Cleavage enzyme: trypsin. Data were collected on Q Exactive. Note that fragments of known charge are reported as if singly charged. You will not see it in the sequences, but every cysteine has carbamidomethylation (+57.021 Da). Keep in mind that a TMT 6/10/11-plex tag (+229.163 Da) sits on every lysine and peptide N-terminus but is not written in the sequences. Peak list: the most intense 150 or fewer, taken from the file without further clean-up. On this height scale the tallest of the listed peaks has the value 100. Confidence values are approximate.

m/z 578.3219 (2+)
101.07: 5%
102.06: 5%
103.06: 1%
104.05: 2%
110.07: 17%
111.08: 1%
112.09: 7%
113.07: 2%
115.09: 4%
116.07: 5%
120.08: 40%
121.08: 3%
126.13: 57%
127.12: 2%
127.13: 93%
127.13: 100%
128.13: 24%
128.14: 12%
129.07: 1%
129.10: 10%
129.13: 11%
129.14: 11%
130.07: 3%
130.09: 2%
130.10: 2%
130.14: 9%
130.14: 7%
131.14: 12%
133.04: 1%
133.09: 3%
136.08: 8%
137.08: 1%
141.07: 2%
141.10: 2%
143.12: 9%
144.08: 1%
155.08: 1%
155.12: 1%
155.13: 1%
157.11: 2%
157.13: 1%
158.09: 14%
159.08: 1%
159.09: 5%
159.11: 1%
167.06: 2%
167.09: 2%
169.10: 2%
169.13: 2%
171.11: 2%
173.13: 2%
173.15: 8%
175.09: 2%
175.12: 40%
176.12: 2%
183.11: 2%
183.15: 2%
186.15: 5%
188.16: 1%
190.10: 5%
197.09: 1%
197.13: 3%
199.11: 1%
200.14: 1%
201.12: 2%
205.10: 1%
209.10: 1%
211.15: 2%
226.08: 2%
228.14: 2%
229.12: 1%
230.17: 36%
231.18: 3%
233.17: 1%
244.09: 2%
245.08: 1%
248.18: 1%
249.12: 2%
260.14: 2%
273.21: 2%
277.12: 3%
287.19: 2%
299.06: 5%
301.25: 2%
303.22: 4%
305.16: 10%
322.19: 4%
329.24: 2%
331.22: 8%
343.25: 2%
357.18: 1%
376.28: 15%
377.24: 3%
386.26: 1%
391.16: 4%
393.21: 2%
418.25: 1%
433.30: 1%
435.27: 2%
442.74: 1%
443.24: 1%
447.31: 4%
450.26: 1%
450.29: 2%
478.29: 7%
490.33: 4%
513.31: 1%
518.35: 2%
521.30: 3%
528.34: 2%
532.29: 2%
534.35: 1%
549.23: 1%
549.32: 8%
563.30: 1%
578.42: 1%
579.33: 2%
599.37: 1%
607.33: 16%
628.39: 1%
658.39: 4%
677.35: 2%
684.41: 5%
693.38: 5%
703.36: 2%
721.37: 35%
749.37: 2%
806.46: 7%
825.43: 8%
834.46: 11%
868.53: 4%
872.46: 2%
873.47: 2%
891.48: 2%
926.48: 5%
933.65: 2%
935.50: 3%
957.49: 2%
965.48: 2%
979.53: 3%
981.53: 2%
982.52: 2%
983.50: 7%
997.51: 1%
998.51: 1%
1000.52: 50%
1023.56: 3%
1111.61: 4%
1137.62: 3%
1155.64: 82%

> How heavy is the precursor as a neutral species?
1154.629 Da = 2 × (m/z − 1.00728).

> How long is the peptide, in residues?
7 residues long.

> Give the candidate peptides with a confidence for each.
TFENIFR
Match probability: 0.95
Alternative assignments: nothing close

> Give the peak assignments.
ion	m/z
y(1)	175.12
y(2)	322.19
y(3)	435.27
y(4)	549.32
y(6)	825.43
b(1)	331.22
b(2)	478.29
b(3)	607.33
b(4)	721.37
b(5)	834.46
b(6)	981.53
y(1)-H2O	157.11
y(1)-NH3	158.09
y(2)-NH3	305.16
y(3)-NH3	418.25
y(4)-NH3	532.29
b(4)-H2O	703.36
a(1)	303.22
a(2)	450.29
a(4)	693.38
a(5)	806.46
p	1155.64
int. ENI	357.18
int. FEN	391.16
immonium E	102.06
immonium R-NH3	112.09
immonium F	120.08
whole tag	230.17
reporter	126.13
reporter	127.12
reporter	127.13
reporter	127.13
reporter	128.13
reporter	128.14
reporter	129.13
reporter	129.14
reporter	130.14
reporter	130.14
reporter	131.14
immonium F 13C	121.08
y(1) 13C	176.12
whole tag 13C	231.18

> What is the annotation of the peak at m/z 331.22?
The ion b(1) accounts for m/z 331.22: the first residue (T), charge 1+.

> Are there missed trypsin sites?
None present.